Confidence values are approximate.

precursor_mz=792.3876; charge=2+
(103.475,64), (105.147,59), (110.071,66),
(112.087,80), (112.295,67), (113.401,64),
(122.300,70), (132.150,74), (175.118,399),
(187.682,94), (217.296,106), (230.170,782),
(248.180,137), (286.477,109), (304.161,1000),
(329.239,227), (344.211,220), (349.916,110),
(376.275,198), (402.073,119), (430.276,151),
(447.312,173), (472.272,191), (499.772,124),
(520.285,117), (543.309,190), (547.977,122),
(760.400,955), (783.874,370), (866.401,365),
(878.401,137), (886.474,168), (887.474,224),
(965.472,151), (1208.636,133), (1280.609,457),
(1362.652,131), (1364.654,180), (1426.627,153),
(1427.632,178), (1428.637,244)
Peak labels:
* 175.118 = y1
* 304.161 = y2
* 878.401 = y7
* 344.211 = b1
* 472.272 = b2
* 543.309 = b3
* 866.401 = b5
* 965.472 = b6
* 1280.609 = b9
* 783.874 = parent-NH3++
* 112.087 = R-NH3 immonium
* 230.170 = cleaved tag
Peptide matches:
* (+229.16)-NQAYC(+57.02)VLSDER, probability 99%
Calculated monoisotopic mass: 1582.7612 Da
Precursor error: -0.4 ppm
Explained intensity: 48%
Bonds covered: 8 of 10
From protein: Hexose-6-phosphate dehydrogenase/glucose 1-dehydrogenase (H6PD, A0ABI8AH70)
Location: 543-553
Organism: Felis catus
Precursor neutral mass: 1582.761 Da
Order not fixed by the main ion series: L7-D9

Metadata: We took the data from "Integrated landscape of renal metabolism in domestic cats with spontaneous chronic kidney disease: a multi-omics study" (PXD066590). Source organism: Felis catus. Sample conditions: material: kidney cortex. Proteins were cut into peptides with trypsin. Analysis was carried out on Orbitrap Fusion Lumos.